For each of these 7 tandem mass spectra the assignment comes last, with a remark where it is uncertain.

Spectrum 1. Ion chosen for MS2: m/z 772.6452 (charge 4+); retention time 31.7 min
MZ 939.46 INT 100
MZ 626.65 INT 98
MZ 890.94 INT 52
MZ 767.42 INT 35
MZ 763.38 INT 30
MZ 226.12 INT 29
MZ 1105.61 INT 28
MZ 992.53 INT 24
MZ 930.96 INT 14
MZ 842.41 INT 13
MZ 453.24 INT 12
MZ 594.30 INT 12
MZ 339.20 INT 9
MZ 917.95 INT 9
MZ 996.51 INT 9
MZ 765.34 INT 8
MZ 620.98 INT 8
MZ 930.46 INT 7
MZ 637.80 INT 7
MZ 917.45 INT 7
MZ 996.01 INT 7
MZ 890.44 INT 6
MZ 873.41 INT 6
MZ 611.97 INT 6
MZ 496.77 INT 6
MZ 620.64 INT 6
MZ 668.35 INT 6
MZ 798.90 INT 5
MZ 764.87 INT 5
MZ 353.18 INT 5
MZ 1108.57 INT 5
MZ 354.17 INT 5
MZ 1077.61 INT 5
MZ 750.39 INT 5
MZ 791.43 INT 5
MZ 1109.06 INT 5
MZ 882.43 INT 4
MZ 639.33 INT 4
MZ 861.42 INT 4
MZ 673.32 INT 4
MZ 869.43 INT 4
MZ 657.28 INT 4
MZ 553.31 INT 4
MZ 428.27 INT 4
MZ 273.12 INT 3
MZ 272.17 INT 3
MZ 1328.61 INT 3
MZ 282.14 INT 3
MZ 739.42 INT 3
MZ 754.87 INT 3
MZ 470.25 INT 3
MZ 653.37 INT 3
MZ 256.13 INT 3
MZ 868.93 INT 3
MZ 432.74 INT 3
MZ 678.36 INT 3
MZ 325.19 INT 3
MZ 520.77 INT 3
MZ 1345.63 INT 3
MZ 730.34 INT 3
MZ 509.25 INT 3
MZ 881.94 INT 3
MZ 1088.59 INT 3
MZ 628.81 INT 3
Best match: KWPQGAVPQLPPSAPATSEMTTTPE[+57.0215]RPR
Match probability: 15%
Other contenders: KWPQGAVPQLPPSAPATSE[+57.0215]MTTTPERPR - 10%; KWPQGAVPQLPPSAPATSEM[+57.0215]TTTPERPR - 10%; anything else - 65%
The peaks do not settle the modification site.
Neutral mass: 3086.552 Da
Fragment annotation (first sequence): 256.13 (internal PSA), 272.17 (y2), 282.14 (internal PPS), 325.19 (internal VPQ), 339.20 (internal PQL), 353.18 (internal PPSA), 354.17 (internal PQGA), 428.27 (y3), 432.74 (b8²⁺), 453.24 (internal PQGAV), 496.77 (b9²⁺), 553.31 (b10²⁺), 628.81 (y10-H2O²⁺), 637.80 (y10²⁺), 668.35 (b6), 739.42 (a7), 750.39 (b7-NH3), 767.42 (b7), 842.41 (y15-H2O²⁺), 939.46 (b26³⁺), 992.53 (b9), 996.51 (y8-H2O), 1077.61 (a10), 1088.59 (b10-NH3), 1105.61 (b10)

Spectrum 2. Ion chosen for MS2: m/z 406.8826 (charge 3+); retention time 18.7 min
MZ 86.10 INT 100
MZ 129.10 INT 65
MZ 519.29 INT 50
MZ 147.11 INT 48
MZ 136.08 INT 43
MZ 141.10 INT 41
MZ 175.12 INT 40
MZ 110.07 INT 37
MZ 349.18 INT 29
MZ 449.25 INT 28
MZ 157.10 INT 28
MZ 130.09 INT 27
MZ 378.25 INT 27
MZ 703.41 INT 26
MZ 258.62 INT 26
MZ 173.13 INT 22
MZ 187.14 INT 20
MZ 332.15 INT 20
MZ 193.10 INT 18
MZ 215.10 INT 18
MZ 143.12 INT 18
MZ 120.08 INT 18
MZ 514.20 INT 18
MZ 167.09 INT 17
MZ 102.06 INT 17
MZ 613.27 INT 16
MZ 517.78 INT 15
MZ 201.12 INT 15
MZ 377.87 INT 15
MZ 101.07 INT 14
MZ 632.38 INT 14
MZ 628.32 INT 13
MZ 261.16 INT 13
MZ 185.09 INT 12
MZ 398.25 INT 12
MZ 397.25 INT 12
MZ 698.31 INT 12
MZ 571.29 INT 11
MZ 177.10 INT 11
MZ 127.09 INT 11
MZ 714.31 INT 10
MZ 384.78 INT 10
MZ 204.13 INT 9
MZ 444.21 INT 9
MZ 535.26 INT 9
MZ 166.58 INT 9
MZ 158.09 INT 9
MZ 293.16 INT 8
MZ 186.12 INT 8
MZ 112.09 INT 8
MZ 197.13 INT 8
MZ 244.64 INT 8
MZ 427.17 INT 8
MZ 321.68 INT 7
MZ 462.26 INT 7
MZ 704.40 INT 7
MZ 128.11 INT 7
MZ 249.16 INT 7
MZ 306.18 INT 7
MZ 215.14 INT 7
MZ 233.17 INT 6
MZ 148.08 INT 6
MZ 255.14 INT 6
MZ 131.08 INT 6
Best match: SPHH[+57.0215]ALGLSSR
Match probability: 70%
Other contenders: anything else - 30%
Neutral mass: 1217.626 Da
Fragment annotation: 86.10 (imm(L/I)), 110.07 (imm(H)), 112.09 (imm(R-NH3)), 157.10 (a2), 158.09 (y1-NH3), 175.12 (y1), 185.09 (b2), 258.62 (b4²⁺), 349.18 (y3), 377.87 (y10³⁺), 449.25 (y8²⁺), 462.26 (y4), 517.78 (y9²⁺), 519.29 (y5), 632.38 (y6), 703.41 (y7)

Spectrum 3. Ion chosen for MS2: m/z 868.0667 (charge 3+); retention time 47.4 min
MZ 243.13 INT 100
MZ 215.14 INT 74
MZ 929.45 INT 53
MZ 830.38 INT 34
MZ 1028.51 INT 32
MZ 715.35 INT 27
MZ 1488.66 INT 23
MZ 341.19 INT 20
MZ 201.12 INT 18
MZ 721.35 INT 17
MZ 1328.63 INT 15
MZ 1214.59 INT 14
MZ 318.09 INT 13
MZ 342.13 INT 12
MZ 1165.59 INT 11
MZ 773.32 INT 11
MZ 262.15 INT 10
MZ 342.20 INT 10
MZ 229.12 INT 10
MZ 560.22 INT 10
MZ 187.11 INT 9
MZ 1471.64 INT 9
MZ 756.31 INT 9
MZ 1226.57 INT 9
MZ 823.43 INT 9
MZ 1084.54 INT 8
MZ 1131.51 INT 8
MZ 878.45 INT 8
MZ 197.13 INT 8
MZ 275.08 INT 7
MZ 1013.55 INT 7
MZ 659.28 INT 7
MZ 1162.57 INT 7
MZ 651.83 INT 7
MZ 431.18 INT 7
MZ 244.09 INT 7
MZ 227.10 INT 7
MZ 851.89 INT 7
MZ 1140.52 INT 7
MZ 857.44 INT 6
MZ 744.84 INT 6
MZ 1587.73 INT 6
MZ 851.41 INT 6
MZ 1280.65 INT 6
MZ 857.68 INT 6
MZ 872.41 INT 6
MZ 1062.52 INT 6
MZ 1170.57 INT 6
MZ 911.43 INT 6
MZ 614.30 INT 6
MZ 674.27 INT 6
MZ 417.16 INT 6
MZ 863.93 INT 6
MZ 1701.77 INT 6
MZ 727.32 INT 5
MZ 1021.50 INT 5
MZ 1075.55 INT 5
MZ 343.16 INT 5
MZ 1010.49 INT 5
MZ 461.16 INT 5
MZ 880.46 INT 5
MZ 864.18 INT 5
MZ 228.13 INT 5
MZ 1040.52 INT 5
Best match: LEVSDDLENVC[+57.0215]NWVVDTC[+57.0215]LH[+57.0215]K
Match probability: 65%
Other contenders: LEVSDDLENVC[+57.0215]NWVVDTC[+57.0215]LHK[+57.0215] - 10%; anything else - 25%
The peaks do not settle the modification site.
Neutral mass: 2601.178 Da
Fragment annotation (first sequence): 187.11 (internal VS), 201.12 (internal EV-CO), 215.14 (a2), 229.12 (internal EV), 243.13 (b2), 244.09 (internal EN), 275.08 (internal C[+57.0215]N), 318.09 (internal SDD), 341.19 (y2), 342.20 (b3), 343.16 (internal ENV), 417.16 (internal VSDD), 431.18 (internal EVSD), 461.16 (internal C[+57.0215]NW), 614.30 (y4), 659.28 (b6), 715.35 (y5), 744.84 (y11²⁺), 830.38 (y6), 911.43 (y7-H2O), 929.45 (y7), 1010.49 (y8-H2O), 1028.51 (y8), 1214.59 (y9), 1328.63 (y10), 1471.64 (y11-NH3), 1488.66 (y11), 1587.73 (y12), 1701.77 (y13)

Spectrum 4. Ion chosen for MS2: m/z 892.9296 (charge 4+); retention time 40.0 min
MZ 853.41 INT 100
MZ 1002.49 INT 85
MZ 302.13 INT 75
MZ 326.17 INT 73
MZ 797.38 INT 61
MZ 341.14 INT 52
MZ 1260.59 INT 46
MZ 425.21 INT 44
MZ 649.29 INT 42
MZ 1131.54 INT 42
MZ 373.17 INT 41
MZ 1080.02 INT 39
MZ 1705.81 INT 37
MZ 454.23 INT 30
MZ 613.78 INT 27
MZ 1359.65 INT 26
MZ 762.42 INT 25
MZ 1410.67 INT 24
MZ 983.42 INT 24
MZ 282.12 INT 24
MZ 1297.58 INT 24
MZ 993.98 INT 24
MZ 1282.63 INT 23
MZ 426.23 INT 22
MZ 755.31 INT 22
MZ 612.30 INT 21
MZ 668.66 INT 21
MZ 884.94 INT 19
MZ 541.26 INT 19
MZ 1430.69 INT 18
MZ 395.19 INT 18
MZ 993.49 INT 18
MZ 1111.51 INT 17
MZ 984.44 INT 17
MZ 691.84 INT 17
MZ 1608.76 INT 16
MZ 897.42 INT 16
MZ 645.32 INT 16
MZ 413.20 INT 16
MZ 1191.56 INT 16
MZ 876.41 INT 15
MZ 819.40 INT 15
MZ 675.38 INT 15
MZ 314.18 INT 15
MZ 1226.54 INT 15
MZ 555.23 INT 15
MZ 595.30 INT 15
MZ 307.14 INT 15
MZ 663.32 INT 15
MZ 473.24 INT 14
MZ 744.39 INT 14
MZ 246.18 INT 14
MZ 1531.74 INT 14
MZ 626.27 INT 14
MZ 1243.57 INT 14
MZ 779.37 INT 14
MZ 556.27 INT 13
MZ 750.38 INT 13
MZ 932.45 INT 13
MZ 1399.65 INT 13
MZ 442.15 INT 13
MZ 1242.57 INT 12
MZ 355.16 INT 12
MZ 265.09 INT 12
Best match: SH[+57.0215]C[+57.0215]IAEVEKDAIPENLPPLTADFAEDKDVC[+57.0215]K
Match probability: 30%
Other contenders: [+57.0215]-SHC[+57.0215]IAEVEKDAIPENLPPLTADFAEDKDVC[+57.0215]K - 5%; anything else - 65%
The peaks do not settle the modification site.
Neutral mass: 3567.689 Da
Fragment annotation (first sequence): 282.12 (b2), 307.14 (y2), 341.14 (internal PEN), 355.16 (internal EKD-H2O), 373.17 (internal EKD), 442.15 (b3), 454.23 (internal IPEN), 555.23 (b4), 595.30 (internal PPLTAD), 613.78 (b10²⁺), 626.27 (b5), 645.32 (internal PLTADF), 649.29 (b11²⁺), 755.31 (b6), 853.41 (y15²⁺), 932.45 (b16²⁺), 983.42 (b8), 1080.02 (y19²⁺), 1111.51 (b9), 1226.54 (b10), 1297.58 (b11), 1410.67 (b12), 1608.76 (y14), 1705.81 (y15)

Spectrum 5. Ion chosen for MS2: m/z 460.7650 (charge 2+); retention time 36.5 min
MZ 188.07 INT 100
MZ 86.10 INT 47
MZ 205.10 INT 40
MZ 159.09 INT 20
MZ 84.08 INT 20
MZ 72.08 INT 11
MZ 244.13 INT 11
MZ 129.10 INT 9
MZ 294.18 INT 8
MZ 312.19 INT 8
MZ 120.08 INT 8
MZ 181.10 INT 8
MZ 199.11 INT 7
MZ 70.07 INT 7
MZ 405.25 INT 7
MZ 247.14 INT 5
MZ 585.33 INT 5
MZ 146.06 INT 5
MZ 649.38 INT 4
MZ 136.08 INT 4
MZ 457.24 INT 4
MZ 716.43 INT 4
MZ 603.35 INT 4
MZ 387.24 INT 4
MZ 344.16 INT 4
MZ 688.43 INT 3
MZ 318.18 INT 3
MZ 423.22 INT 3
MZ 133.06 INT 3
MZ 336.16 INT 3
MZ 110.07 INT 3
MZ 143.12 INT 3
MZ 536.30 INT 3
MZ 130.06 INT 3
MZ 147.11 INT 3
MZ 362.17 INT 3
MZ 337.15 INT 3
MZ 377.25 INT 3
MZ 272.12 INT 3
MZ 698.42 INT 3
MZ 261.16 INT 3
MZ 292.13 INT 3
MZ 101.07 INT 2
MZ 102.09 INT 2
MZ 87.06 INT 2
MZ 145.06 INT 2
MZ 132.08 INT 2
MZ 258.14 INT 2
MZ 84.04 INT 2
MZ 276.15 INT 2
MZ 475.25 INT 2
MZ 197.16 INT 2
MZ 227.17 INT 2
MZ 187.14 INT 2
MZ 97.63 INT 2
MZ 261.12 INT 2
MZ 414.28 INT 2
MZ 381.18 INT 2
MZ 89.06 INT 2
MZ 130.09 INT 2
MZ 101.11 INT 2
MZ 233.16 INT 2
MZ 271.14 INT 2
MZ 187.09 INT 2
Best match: KIYPTIW
Match probability: 70%
Other contenders: anything else - 30%
Neutral mass: 919.515 Da
Fragment annotation: 70.07 (imm(P)), 84.08 (imm(K-NH3)), 86.10 (imm(L/I)), 101.11 (a1), 136.08 (imm(Y)), 159.09 (imm(W)), 187.09 (y1-H2O), 205.10 (y1), 294.18 (internal PTI-H2O), 312.19 (internal PTI), 318.18 (y2), 344.16 (internal YPT-H2O), 362.17 (internal YPT), 377.25 (a3), 387.24 (b3-H2O), 405.25 (b3), 475.25 (internal IYPT), 585.33 (b5-H2O), 603.35 (b5), 688.43 (a6), 698.42 (b6-H2O), 716.43 (b6)

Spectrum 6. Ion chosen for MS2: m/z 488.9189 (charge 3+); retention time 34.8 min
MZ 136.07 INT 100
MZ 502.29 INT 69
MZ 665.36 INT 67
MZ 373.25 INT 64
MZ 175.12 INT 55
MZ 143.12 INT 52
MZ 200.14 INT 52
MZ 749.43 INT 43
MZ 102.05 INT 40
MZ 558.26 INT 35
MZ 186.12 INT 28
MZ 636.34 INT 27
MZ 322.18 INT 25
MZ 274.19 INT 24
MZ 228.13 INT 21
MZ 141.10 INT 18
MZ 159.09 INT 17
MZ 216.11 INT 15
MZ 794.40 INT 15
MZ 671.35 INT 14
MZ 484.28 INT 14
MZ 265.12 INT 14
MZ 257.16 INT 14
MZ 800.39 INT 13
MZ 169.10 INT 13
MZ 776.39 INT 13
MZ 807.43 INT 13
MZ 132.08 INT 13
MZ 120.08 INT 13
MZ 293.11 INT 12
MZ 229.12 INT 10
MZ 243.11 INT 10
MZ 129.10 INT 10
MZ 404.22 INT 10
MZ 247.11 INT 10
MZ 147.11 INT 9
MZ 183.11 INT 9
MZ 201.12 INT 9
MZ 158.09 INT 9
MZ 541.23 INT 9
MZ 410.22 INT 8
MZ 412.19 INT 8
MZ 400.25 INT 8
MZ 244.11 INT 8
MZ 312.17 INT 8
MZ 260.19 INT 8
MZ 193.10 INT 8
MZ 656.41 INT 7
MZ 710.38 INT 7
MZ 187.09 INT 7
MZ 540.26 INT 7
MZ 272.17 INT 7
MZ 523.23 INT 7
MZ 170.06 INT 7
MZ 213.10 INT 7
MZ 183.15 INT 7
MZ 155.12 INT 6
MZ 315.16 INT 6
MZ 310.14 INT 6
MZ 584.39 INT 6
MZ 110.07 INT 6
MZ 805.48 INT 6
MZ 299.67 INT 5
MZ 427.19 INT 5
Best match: [+57.0215]-GWKEIEYEVVR
Match probability: 50%
Other contenders: GWK[+57.0215]EIEYEVVR - 15%; GWKE[+57.0215]IEYEVVR - 5%; anything else - 30%
The peaks do not settle the modification site.
Neutral mass: 1463.735 Da
Fragment annotation (first sequence): 102.05 (imm(E)), 136.07 (imm(Y)), 158.09 (y1-NH3), 159.09 (imm(W)), 175.12 (y1), 201.12 (internal EV-CO), 229.12 (internal EV), 257.16 (y2-NH3), 265.12 (internal EY-CO), 274.19 (y2), 293.11 (internal EY), 373.25 (y3), 412.19 (b3-NH3), 484.28 (y4-H2O), 502.29 (y4), 541.23 (b4-NH3), 558.26 (b4), 665.36 (y5), 671.35 (b5), 776.39 (y6-H2O), 794.40 (y6), 800.39 (b6)

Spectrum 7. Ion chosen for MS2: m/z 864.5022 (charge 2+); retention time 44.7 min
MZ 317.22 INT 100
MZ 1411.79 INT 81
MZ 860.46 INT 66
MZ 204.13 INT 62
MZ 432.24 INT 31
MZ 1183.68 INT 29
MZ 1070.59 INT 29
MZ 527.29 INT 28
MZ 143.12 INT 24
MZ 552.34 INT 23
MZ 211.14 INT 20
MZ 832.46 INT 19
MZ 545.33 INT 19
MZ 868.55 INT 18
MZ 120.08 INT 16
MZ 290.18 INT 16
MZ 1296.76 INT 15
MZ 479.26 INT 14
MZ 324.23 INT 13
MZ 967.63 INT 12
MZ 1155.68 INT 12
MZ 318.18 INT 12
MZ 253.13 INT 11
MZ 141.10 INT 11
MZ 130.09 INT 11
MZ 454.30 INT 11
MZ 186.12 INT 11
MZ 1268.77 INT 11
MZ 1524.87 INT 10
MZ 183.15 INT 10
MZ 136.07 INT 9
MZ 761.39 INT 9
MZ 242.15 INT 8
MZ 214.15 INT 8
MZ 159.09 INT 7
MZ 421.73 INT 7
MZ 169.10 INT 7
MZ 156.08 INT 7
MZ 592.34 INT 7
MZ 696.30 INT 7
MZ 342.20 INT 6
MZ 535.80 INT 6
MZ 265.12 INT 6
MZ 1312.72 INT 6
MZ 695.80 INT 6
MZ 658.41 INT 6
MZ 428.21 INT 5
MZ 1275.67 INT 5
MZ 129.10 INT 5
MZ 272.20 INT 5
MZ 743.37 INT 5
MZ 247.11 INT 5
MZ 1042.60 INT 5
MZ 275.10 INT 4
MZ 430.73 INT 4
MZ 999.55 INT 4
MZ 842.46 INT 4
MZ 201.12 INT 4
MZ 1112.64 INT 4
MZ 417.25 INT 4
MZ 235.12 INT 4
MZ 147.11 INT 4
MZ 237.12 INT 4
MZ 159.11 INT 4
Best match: unassigned
Neutral mass: 1726.990 Da

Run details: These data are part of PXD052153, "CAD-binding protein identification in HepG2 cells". Sample organism: Homo sapiens. Experimental condition: strain: HepG2; material: cell lysate; genotype: stable expression of FLAG-tagged CAD; treatment: pull-down with bait FLAG-CAD; extract: anti-FLAG M2 affinity purification, on-bead tryptic digest. Protease: trypsin. Tandem mass spectra were obtained on Q Exactive by means of HCD fragmentation.